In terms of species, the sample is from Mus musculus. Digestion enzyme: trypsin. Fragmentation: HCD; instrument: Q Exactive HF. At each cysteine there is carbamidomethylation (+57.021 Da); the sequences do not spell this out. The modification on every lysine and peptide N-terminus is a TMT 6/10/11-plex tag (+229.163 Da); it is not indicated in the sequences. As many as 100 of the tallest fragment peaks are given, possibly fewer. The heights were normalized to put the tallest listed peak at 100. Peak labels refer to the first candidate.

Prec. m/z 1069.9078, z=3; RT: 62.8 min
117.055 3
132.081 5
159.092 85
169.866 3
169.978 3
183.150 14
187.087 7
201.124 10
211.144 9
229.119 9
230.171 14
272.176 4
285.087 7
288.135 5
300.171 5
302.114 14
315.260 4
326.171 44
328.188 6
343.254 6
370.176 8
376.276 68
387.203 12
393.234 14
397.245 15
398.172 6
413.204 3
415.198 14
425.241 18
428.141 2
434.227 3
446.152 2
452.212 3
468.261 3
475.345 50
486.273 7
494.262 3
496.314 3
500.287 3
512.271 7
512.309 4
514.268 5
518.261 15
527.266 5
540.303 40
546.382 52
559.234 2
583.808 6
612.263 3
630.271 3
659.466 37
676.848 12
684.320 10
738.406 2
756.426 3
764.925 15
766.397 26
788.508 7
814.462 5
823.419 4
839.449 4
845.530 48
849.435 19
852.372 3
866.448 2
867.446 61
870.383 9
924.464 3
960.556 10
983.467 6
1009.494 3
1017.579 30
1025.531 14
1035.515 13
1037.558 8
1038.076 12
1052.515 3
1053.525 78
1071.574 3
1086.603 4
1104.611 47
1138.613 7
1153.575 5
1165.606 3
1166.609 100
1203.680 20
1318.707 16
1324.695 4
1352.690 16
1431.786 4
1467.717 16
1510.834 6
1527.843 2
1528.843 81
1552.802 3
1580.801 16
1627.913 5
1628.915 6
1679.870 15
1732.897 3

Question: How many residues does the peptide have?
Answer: 24 residues.

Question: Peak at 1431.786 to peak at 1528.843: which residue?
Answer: The spacing of 97.057 matches proline (P), whose residue mass is 97.053.

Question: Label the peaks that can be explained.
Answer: 376.28 [y(1)]; 475.35 [y(2)]; 546.38 [y(3)]; 659.47 [y(4)]; 788.51 [y(5)]; 845.53 [y(6)]; 960.56 [y(7)]; 1017.58 [y(8)]; 1104.61 [y(9)]; 1203.68 [y(10)]; 1318.71 [y(11)]; 1431.79 [y(12)]; 1528.84 [y(13)]; 764.93 [y(13)(2+)]; 1627.91 [y(14)]; 814.46 [y(14)(2+)]; 393.23 [b(1)]; 540.30 [b(2)]; 766.40 [b(4)]; 867.45 [b(5)]; 1053.53 [b(6)]; 1166.61 [b(7)]; 1352.69 [b(8)]; 1467.72 [b(9)]; 1580.80 [b(10)]; 1679.87 [b(11)]; 500.29 [y(8)-H2O(2+)]; 1086.60 [y(9)-H2O]; 1510.83 [y(13)-H2O]; 849.44 [b(5)-H2O]; 1035.52 [b(6)-H2O]; 512.31 [a(2)]; 738.41 [a(4)]; 839.45 [a(5)]; 1025.53 [a(6)]; 1138.61 [a(7)]; 1324.70 [a(8)]; 1552.80 [a(10)]; 183.15 [int(PL-CO)]; 201.12 [int(DL-CO)]; 211.14 [int(PL)]; 229.12 [int(DL)]; 272.18 [int(WI-CO)]; 288.14 [int(TW)]; 300.17 [int(WI)]; 302.11 [int(WD)]; 326.17 [int(PLD)]; 328.19 [int(DLV)]; 415.20 [int(IWD)]; 425.24 [int(DLVP)]; 512.27 [int(PLDVS)]; 514.27 [int(WDLV)]; 159.09 [imm. W]; 230.17 [tag ion]; 1628.92 [y(14) isotope]

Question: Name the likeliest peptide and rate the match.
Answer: YFPETWIWDLVPLDVSGDGELAVK (very high, 99%)

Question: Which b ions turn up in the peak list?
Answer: b1, b2, b4, b5, b6, b7, b8, b9, b10 and b11.